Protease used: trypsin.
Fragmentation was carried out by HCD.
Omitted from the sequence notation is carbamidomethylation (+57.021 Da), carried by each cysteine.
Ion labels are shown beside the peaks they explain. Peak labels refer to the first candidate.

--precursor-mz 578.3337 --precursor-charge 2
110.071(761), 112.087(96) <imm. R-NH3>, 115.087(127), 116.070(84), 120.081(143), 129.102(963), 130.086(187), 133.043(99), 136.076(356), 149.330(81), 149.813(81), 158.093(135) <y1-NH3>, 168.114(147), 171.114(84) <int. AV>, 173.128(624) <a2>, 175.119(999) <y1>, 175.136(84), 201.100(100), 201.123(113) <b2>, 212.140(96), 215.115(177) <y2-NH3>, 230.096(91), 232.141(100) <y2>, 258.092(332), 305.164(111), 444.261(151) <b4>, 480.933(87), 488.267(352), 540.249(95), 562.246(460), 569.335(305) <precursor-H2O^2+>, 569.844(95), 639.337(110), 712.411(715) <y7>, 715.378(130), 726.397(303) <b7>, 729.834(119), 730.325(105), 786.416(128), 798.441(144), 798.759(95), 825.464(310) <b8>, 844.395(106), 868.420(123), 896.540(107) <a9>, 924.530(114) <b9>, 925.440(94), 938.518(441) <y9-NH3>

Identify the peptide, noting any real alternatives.
SISRPNAVVGR [very strong]

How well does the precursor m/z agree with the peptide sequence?
The deviation from the calculated m/z of 578.3333 is +0.7 ppm.